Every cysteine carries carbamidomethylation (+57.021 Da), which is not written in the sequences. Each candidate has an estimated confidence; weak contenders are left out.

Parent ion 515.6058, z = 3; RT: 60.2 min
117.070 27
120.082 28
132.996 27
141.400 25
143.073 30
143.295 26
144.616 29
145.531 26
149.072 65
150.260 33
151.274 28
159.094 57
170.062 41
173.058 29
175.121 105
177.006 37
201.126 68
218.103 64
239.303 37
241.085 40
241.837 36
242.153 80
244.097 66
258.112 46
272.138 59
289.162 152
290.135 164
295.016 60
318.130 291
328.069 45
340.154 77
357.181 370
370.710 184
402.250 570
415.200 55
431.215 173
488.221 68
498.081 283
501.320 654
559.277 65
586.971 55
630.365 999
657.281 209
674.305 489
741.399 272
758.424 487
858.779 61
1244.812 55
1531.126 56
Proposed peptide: WMLQDIQEVLNR (confidence 99%)
Intensity explained: 79%
Protein match: E3 ubiquitin-protein ligase TRIM68 (TRIM68, Q6AZZ1)
Residues: 258-269
Species: Homo sapiens
Neutral mass: 1543.796 Da
Order taken from the database: W1-M2
Interpreted peaks: 175.121 y1, 289.162 y2, 402.250 y3, 501.320 y4, 630.365 y5, 758.424 y6, 318.130 b2, 431.215 b3, 559.277 b4, 674.305 b5, 272.138 y2-17, 741.399 y6-17, 370.710 y6-18^2, 657.281 b5-17, 290.135 a2, 242.153 internal-LQ, 244.097 internal-QD, 258.112 internal-QE, 357.181 internal-LQD, 488.221 internal-MLQD, 159.094 Imm-W

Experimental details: Sample: Homo sapiens. Protease for the digest: trypsin. Fragmentation by HCD.